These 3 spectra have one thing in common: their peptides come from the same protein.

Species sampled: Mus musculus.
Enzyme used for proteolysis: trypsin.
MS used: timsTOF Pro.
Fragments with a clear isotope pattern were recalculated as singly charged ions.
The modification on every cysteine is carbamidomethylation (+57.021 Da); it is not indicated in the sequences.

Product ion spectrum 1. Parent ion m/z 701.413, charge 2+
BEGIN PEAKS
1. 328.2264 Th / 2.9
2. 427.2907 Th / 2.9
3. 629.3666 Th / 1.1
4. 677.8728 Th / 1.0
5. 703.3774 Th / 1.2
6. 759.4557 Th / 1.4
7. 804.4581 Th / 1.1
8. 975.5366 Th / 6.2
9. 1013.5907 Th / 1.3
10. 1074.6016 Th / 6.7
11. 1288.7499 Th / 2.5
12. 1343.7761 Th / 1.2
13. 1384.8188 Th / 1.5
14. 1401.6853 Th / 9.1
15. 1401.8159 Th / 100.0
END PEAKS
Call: LK(hib)VSELKEELK
How sure: probable, 90%
Peak labels:
BEGIN PEAKS
1. 328.2264 Th / 2.9 (b2)
2. 427.2907 Th / 2.9 (b3)
3. 629.3666 Th / 1.1 (n/a)
4. 677.8728 Th / 1.0 (n/a)
5. 703.3774 Th / 1.2 (n/a)
6. 759.4557 Th / 1.4 (y6)
7. 804.4581 Th / 1.1 (n/a)
8. 975.5366 Th / 6.2 (y8)
9. 1013.5907 Th / 1.3 (b8)
10. 1074.6016 Th / 6.7 (y9)
11. 1288.7499 Th / 2.5 (y10)
12. 1343.7761 Th / 1.2 (n/a)
13. 1384.8188 Th / 1.5 (n/a)
14. 1401.6853 Th / 9.1 (n/a)
15. 1401.8159 Th / 100.0 (prec)
END PEAKS

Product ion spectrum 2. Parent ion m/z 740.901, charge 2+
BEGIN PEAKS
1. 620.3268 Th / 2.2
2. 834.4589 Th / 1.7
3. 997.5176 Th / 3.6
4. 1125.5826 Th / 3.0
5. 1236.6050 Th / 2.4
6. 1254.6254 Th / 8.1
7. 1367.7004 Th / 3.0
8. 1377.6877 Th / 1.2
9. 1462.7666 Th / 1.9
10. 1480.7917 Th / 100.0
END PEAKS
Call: LLEQYK(hib)EESKK
How sure: probable, 85%
Peak labels:
BEGIN PEAKS
1. 620.3268 Th / 2.2 (y5)
2. 834.4589 Th / 1.7 (y6)
3. 997.5176 Th / 3.6 (y7)
4. 1125.5826 Th / 3.0 (y8)
5. 1236.6050 Th / 2.4 (y9-H2O)
6. 1254.6254 Th / 8.1 (y9)
7. 1367.7004 Th / 3.0 (y10)
8. 1377.6877 Th / 1.2 (n/a)
9. 1462.7666 Th / 1.9 (n/a)
10. 1480.7917 Th / 100.0 (prec)
END PEAKS

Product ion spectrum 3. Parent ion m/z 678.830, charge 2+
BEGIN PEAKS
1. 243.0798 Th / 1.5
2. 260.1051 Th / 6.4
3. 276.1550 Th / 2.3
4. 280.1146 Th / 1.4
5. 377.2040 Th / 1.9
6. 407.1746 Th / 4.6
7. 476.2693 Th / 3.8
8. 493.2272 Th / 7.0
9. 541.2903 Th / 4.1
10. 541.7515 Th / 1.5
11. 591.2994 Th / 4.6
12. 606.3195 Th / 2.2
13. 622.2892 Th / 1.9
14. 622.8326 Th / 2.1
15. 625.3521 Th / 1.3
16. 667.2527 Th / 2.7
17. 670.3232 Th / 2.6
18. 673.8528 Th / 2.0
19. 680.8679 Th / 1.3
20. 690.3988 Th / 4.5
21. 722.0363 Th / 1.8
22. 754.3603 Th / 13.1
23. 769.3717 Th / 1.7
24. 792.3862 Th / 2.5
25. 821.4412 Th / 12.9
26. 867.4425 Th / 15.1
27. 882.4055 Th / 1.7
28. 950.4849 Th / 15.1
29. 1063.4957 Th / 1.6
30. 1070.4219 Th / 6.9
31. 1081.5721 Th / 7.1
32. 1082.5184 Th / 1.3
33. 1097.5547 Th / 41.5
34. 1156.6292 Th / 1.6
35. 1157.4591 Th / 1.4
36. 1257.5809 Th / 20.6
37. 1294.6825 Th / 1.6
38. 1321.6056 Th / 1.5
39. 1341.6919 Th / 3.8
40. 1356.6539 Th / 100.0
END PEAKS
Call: VCFEMK(hib)VTEK
How sure: probable, 90%
Peak labels:
BEGIN PEAKS
1. 243.0798 Th / 1.5 (n/a)
2. 260.1051 Th / 6.4 (b2)
3. 276.1550 Th / 2.3 (y2)
4. 280.1146 Th / 1.4 (n/a)
5. 377.2040 Th / 1.9 (y3)
6. 407.1746 Th / 4.6 (b3)
7. 476.2693 Th / 3.8 (y4)
8. 493.2272 Th / 7.0 (n/a)
9. 541.2903 Th / 4.1 (n/a)
10. 541.7515 Th / 1.5 (n/a)
11. 591.2994 Th / 4.6 (n/a)
12. 606.3195 Th / 2.2 (n/a)
13. 622.2892 Th / 1.9 (FEMK(hib) internal)
14. 622.8326 Th / 2.1 (n/a)
15. 625.3521 Th / 1.3 (n/a)
16. 667.2527 Th / 2.7 (b5)
17. 670.3232 Th / 2.6 (prec-NH3(2+))
18. 673.8528 Th / 2.0 (n/a)
19. 680.8679 Th / 1.3 (n/a)
20. 690.3988 Th / 4.5 (y5)
21. 722.0363 Th / 1.8 (n/a)
22. 754.3603 Th / 13.1 (n/a)
23. 769.3717 Th / 1.7 (n/a)
24. 792.3862 Th / 2.5 (n/a)
25. 821.4412 Th / 12.9 (y6)
26. 867.4425 Th / 15.1 (n/a)
27. 882.4055 Th / 1.7 (n/a)
28. 950.4849 Th / 15.1 (y7)
29. 1063.4957 Th / 1.6 (b8-H2O)
30. 1070.4219 Th / 6.9 (n/a)
31. 1081.5721 Th / 7.1 (n/a)
32. 1082.5184 Th / 1.3 (n/a)
33. 1097.5547 Th / 41.5 (y8)
34. 1156.6292 Th / 1.6 (n/a)
35. 1157.4591 Th / 1.4 (n/a)
36. 1257.5809 Th / 20.6 (y9)
37. 1294.6825 Th / 1.6 (n/a)
38. 1321.6056 Th / 1.5 (n/a)
39. 1341.6919 Th / 3.8 (n/a)
40. 1356.6539 Th / 100.0 (prec)
END PEAKS

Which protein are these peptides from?
Heterogeneous nuclear ribonucleoprotein U (Hnrnpu, Q8VEK3).

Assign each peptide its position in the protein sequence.
LKVSELKEELK (11-21), VCFEMKVTEK (310-319), LLEQYKEESKK (641-651).

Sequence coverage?
4% of the sequence (32 out of 800 residues).